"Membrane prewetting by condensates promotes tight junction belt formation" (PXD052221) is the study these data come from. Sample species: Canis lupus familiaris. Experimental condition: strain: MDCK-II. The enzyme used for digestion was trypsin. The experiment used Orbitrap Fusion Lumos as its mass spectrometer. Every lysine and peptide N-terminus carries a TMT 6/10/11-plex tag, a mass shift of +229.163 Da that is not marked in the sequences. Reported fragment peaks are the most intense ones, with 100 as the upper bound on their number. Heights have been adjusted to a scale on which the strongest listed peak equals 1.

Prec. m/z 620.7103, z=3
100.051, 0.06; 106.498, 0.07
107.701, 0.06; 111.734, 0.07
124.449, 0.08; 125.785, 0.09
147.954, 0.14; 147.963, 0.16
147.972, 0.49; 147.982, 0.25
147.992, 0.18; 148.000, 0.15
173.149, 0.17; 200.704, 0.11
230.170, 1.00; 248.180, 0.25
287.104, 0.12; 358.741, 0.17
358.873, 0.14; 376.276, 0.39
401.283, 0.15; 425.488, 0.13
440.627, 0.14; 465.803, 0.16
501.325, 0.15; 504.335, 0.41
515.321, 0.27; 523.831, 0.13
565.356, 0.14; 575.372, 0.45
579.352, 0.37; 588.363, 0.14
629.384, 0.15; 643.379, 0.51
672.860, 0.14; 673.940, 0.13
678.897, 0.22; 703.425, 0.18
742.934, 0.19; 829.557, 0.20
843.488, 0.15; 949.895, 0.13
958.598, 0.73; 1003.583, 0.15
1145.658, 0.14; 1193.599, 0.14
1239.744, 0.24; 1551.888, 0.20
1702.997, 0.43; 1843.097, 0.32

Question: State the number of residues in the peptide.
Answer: Residues: 10.

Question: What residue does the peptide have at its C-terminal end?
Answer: Lysine, symbol K.

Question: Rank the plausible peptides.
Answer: {"EKIEAQQAQK": "99%"}

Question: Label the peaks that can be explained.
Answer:
- 230.170: tag ion
- 358.741: b2++
- 376.276: y1
- 504.335: y2
- 515.321: b5++
- 575.372: y3
- 579.352: b6++
- 643.379: b7++
- 678.897: b8++
- 703.425: y4
- 742.934: b9++
- 829.557: b3
- 958.598: b4

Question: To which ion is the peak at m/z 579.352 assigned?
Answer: What appears at m/z 579.352 is b6++, namely the first 6 residues (EKIEAQ), charge 2+.